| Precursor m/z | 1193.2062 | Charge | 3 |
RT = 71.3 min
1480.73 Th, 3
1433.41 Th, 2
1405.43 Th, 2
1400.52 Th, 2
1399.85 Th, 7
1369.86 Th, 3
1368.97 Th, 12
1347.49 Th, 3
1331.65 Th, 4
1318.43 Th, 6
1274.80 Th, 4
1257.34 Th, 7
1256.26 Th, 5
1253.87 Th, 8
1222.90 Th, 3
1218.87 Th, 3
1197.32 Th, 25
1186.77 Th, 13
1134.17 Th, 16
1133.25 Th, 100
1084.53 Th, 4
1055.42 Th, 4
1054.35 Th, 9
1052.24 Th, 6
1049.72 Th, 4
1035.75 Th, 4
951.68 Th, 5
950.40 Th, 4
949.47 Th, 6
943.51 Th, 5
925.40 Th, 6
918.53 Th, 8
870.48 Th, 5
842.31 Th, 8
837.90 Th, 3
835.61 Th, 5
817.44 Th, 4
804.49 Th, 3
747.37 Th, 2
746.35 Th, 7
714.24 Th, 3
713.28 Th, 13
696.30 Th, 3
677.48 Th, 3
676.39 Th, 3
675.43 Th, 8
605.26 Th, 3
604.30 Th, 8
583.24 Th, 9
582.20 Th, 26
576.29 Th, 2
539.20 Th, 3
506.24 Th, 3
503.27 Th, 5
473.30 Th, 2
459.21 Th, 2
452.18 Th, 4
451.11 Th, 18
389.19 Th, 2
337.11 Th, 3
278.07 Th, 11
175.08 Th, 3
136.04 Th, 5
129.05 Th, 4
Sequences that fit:
  (ac)-MYNMMETELKPPGPQQASGGGGGGGNATAAATGGNQK 0.99
Formula: C146H233N45O54S3; Monoisotopic mass: 3576.6032 Da; Mass error: -1.8 ppm; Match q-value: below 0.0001; Protein: Transcription factor SOX-2 (Sox2, P48432); Protein positions: 1-37; Taxon: Mus musculus; Neutral mass: 3576.597 Da; Order not shown by the fragments: M1-Y2, T7-E8, P12-G21, G22-A27, N35-K37
Annotated peaks: imm(Y) at 136.04 | b2 at 337.11 | y3 at 389.19 | b3 at 451.11 | b3 isotope at 452.18 | y5 at 503.27 | b4 at 582.20 | b4 isotope at 583.24 | y6 at 604.30 | y6 isotope at 605.26 | y7 at 675.43 | y7 isotope at 676.39 | b5-NH3 at 696.30 | b5 at 713.28 | b5 isotope at 714.24 | y8 at 746.35 | y8 isotope at 747.37 | y9 at 817.44 | b6 at 842.31 | y10 at 918.53 | b7-H2O at 925.40 | b8-H2O at 1054.35 | y26++ at 1084.53 | y27++ at 1133.25 | y28++ at 1197.32 | y29++ at 1253.87 | y16 at 1331.65 | y31++ at 1368.97 | y32++ at 1433.41

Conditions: Organism of origin: Mus musculus. Sample conditions: strain: TX1072 female embryonic stem cell line or derived clone; material: embryonic stem cell nuclear extract; extract: anti-FLAG immunoprecipitation, on-bead digest. The digestion used trypsin. Instrument: Orbitrap Fusion, HCD. MS2 resolution: low (0.5 m/z tolerance).